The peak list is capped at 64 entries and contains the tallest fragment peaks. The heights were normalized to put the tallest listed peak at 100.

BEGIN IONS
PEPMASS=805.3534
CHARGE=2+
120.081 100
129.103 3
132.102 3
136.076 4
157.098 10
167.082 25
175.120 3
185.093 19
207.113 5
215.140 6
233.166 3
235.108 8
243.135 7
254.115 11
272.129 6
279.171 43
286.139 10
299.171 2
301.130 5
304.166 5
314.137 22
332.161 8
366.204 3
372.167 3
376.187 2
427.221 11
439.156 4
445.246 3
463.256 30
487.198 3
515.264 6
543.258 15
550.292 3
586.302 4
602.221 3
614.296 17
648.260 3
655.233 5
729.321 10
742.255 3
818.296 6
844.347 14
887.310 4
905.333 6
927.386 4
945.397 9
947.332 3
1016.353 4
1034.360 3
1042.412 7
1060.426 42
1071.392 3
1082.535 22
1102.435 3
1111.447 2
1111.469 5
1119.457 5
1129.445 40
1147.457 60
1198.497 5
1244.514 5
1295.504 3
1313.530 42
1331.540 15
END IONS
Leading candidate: IEYHADDTDSPSFL
Probability correct: 99%
Modified residues: none
Elemental formula: C71H100N16O27
Theoretical neutral mass: 1608.6944 Da
Mass error: -1.3 ppm
Explained intensity: 78%
Cleavages seen: 11 of 13
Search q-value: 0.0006
From protein: Biotin carboxylase (SMACR_09567, A0A8S8ZG96)
Residues: 1112-1125
Organism: Sordaria macrospora
Neutral mass: 1608.692 Da
Peptide ends: one end was not made by the enzyme
Explained peaks: [(120.081, "immonium F"), (132.102, "y1"), (136.076, "immonium Y"), (157.098, "int. SP-CO"), (167.082, "int. SP-H2O"), (185.093, "int. SP"), (207.113, "int. SF-CO"), (215.140, "a2"), (235.108, "int. SF"), (243.135, "b2"), (279.171, "y2"), (301.130, "int. YH"), (332.161, "int. PSF"), (366.204, "y3"), (372.167, "int. YHA"), (439.156, "int. HADD"), (445.246, "y4-H2O"), (463.256, "y4"), (487.198, "int. YHAD"), (515.264, "a4"), (543.258, "b4"), (550.292, "y5"), (586.302, "a5"), (614.296, "b5"), (729.321, "b6"), (844.347, "b7"), (927.386, "b8-H2O"), (945.397, "b8"), (1042.412, "b9-H2O"), (1060.426, "b9"), (1119.457, "a10"), (1129.445, "b10-H2O"), (1147.457, "b10"), (1244.514, "b11"), (1313.530, "b12-H2O"), (1331.540, "b12")]

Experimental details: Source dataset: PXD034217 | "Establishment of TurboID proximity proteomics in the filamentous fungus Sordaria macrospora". Sample origin: Sordaria macrospora. Experimental condition: material: mycelium; medium: Sordaria Westergaard's medium with 50 nM biotin and 40 mg/L arginine; time: 4 days growth; treatment: biotin boost 10 µM, 30 min; extract: biotin affinity purification (Strep-Tactin). The enzyme used for digestion was trypsin. Data were collected on Q Exactive HF. These are deconvoluted peaks, so an ion of higher charge, the precursor included, can appear at its 1+ m/z.